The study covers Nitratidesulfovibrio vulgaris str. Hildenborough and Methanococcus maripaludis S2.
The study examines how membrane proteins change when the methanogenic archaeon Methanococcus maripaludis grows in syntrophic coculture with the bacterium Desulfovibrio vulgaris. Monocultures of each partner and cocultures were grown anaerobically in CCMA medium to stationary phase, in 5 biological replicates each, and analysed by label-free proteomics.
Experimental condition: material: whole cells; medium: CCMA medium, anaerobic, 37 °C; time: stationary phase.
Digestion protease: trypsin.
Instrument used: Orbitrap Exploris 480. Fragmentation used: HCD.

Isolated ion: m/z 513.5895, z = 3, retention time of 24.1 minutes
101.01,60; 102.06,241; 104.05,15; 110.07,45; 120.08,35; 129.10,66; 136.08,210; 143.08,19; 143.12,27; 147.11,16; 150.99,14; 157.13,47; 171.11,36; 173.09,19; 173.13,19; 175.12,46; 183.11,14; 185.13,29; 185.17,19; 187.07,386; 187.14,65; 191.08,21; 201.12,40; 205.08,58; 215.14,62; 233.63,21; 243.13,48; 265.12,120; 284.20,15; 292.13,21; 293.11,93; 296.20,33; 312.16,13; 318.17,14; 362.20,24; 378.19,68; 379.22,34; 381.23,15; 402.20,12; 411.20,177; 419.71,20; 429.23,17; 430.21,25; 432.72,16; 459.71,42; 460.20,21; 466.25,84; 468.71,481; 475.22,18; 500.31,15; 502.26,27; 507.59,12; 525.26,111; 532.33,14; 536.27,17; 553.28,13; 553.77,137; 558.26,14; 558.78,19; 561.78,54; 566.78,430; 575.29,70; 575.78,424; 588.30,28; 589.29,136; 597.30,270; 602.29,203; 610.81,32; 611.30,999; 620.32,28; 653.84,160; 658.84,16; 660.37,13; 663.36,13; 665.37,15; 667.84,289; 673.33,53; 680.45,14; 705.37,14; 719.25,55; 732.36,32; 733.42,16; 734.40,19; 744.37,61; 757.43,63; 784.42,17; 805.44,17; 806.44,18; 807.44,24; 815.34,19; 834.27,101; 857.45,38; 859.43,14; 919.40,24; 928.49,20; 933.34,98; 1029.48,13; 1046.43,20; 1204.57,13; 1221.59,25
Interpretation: RRETYDDLTALEG
Estimated confidence: confident
Molecular formula: C64H103N19O25
Error: +6.1 ppm
Share of listed intensity explained: 62%
Bonds covered: 7 of 12
Residues whose order the peaks leave open: R1-D6
Assignments: 205.08 y2 +EG, 318.17 y3 +L, 411.20 b6++, 468.71 b7++ +D, 525.26 b8++ +L, 575.78 b9++ +T, 1221.59 b10 +A, 611.30 b10++, 667.84 b11++ +L, 732.36 b12++ +E, 187.07 y2-H2O, 402.20 b6-H2O++, 919.40 b7-NH3, 459.71 b7-H2O++, 460.20 b7-NH3++, 566.78 b9-H2O++, 1204.57 b10-NH3, 602.29 b10-H2O++, 658.84 b11-H2O++, 507.59 parent-H2O+++, 157.13 internal AL-CO, 173.09 internal TA, 185.13 internal AL, 187.14 internal LT-CO, 215.14 internal LT, 243.13 internal LE, 265.12 internal TY, 102.06 imm E, 136.08 imm Y